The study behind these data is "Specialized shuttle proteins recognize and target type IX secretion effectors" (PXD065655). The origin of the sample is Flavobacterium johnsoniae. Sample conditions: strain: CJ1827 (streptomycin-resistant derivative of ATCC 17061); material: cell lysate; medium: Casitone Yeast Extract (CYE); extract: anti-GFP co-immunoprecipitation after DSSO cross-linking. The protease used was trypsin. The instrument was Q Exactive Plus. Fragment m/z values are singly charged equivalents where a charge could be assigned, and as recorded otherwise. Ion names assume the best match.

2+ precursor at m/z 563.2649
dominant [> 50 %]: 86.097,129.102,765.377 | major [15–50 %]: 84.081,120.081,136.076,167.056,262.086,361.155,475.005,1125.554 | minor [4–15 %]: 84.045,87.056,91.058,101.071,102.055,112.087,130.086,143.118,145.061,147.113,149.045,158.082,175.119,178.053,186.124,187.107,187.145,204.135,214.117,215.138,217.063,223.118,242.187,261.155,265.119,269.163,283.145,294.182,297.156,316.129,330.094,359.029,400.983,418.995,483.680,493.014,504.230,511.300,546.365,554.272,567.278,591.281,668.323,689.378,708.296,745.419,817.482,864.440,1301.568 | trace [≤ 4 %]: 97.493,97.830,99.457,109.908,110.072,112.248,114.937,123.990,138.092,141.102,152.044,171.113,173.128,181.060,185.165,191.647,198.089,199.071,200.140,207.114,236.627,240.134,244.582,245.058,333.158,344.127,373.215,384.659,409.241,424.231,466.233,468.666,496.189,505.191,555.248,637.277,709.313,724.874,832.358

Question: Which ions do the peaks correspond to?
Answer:
mz,ion
147.113,y1 +K
294.182,y2 +F
466.233,y3 +D(cam)
567.278,y4 +T
668.323,y5 +T
765.377,y6 +P
864.440,y7 +V
262.086,b2 +M(ox)N
361.155,b3 +V
832.358,b7
129.102,y1-H2O
130.086,y1-NH3
198.089,b2-CH4SO
245.058,b2-NH3
297.156,b3-CH4SO
344.127,b3-NH3
333.158,a3
84.081,Imm-K-NH3
87.056,Imm-N
120.081,Imm-F

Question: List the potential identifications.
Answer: M(ox)NVPTTD(cam)FK - 0.90

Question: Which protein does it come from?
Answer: DUF541 domain-containing protein (SAMN05444388_11433, A0A1M6XYU0), residues 76 to 84.